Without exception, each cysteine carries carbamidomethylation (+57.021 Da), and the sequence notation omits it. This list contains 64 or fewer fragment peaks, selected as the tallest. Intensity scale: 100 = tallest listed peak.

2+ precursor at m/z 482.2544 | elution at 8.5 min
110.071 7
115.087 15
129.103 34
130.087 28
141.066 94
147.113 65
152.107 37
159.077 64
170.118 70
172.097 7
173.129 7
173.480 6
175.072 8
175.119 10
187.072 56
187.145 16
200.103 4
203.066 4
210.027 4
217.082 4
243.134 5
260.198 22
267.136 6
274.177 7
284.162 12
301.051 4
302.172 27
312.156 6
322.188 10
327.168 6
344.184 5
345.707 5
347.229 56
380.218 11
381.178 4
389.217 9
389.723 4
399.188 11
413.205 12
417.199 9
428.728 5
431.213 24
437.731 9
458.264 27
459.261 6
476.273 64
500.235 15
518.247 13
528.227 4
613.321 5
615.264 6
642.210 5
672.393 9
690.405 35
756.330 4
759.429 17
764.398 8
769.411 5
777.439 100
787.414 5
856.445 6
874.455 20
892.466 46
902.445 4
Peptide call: ADSK(+86.04)ESLK (90%)
PTMs: hydroxyisobutyrylation on K4
Mass error: +2.3 ppm
Bond coverage: 7 of 7
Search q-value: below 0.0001
Source protein: Microtubule-associated protein 1A (Map1a, Q9QYR6)
Species: Mus musculus
Measured neutral mass: 962.494 Da
Fragment annotation:
y1+: 147.11
y2+: 260.20
y3+: 347.23
y4+: 476.27
y5+: 690.41
y5++: 345.71
y6+: 777.44
y7+: 892.47
b2+: 187.07
y1-H2O+: 129.10
y1-NH3+: 130.09
y4-H2O+: 458.26
y5-H2O+: 672.39
y6-H2O+: 759.43
y6-H2O++: 380.22
y7-H2O+: 874.46
y7-H2O++: 437.73
a2+: 159.08
int DS-CO: 175.07
int DS: 203.07
int ES: 217.08
int SK(+86.04)-CO: 274.18
int SK(+86.04)-H2O: 284.16
int SK(+86.04): 302.17
int K(+86.04)E: 344.18
int DSK(+86.04)-H2O: 399.19
int SK(+86.04)E-H2O: 413.21
int DSK(+86.04): 417.20
int SK(+86.04)E: 431.21
int SK(+86.04)ES: 518.25

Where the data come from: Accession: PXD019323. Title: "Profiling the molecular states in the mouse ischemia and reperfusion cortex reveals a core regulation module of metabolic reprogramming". The sample was obtained from Mus musculus. The proteins underwent trypsin digestion. Fragmentation was carried out by HCD, with Q Exactive Plus as the instrument.